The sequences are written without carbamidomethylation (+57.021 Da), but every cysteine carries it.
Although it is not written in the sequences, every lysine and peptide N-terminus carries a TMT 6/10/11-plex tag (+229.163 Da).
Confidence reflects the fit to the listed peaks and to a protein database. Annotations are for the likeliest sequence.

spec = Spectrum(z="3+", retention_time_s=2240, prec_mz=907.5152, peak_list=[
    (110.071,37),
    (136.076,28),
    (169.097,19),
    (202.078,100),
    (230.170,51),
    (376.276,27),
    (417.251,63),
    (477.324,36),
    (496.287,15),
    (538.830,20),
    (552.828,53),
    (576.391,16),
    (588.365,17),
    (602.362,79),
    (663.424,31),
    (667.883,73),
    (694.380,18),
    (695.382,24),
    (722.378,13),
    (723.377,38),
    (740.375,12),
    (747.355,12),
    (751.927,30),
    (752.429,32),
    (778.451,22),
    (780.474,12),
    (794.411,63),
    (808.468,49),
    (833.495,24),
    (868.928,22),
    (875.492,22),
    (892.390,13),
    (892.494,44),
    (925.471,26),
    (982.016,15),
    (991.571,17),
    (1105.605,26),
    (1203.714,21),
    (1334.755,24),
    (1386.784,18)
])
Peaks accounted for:
  376.276 y1 +K
  477.324 y2 +T
  576.391 y3 +V
  663.424 y4 +S
  778.451 y5 +D
  892.494 y6 +N
  1105.605 y8 +NV
  1386.784 y11 +PAI
  833.495 b3 +MKN(deam)
  417.251 b3++
  991.571 b5 +GT
  496.287 b5++
  552.828 b6++ +L
  1203.714 b7 +V
  602.362 b7++
  1334.755 b8 +M
  667.883 b8++
  751.927 b10++ +PA
  808.468 b11++ +I
  169.097 int. PA
  230.170 whole tag
  752.429 b10++ isotope
Top candidate: MKN(deam)GTLVMPAINVNDSVTK
Certainty: 98%
Close rivals: none
Modifications: deamidation on N3 | Theoretical neutral mass: 2719.5221 Da | Mass error: +0.6 ppm | Bonds covered: 13 of 18 | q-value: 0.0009 | Observed mass: 2719.524 Da | Stretches of unproven order: M1-N3, G4-T5, P9-A10, N12-V13

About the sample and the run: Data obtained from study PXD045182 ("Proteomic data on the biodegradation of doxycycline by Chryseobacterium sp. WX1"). The specimen is from Chryseobacterium sp. P567. Sample conditions: strain: WX1; material: cells; time: 24 h; medium: doxycycline degradation medium. Proteins were digested with trypsin. The fragmentation method was HCD, and the measurements were made on Orbitrap Exploris 480.